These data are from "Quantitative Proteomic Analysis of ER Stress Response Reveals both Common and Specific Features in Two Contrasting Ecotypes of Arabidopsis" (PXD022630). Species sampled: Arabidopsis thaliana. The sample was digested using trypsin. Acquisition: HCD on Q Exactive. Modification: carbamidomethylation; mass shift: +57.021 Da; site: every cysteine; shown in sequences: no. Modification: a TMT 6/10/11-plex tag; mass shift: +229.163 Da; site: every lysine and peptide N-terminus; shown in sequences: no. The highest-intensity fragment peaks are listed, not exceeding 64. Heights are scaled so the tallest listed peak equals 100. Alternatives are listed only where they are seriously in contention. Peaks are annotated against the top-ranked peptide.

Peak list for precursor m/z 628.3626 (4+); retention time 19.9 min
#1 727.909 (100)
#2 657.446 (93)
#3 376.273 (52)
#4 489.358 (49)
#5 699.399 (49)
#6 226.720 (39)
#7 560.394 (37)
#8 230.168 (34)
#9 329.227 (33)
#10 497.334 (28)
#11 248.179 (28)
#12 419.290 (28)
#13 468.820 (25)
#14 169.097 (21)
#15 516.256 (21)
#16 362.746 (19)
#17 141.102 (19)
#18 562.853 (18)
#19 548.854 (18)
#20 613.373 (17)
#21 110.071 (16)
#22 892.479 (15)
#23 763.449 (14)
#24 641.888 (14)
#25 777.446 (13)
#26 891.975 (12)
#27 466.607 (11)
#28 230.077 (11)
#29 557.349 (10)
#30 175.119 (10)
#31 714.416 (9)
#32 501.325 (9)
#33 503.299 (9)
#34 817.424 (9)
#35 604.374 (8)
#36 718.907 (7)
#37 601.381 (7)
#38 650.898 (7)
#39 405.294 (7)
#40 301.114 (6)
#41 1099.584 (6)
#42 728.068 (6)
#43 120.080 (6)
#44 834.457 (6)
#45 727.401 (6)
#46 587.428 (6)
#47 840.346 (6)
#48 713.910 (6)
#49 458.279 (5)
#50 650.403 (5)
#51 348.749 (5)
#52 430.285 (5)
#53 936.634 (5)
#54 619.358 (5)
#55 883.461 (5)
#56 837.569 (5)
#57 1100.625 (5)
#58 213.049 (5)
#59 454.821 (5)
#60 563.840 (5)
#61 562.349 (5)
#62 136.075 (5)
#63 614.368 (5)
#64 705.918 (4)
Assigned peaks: imm(H) (110.071), internal AP-CO (141.102), internal AP (169.097), internal ND (230.077), intact tag (230.168), internal NDA (301.114), y4^2 (329.227), b2^2 (362.746), y1 (376.273), b3^2 (419.290), b9^3 (466.607), b4^2 (468.820), y2 (489.358), b5^2 (497.334), y3 (560.394), b6^2 (562.853), b1 (587.428), b7-H2O^2 (604.374), b7^2 (613.373), b8^2 (641.888), y4 (657.446), b9^2 (699.399), b10-H2O^2 (718.907), b10^2 (727.909), b11^2 (777.446), b12^2 (834.457), b3 (837.569), b13-NH3^2 (883.461), b13^2 (891.975), b13^2 M+1 (892.479), b4 (936.634)
Best hit: KHIVGMTGDGVNDAPALK [0.99]
PTMs: only the fixed ones | Measured neutral mass: 2509.421 Da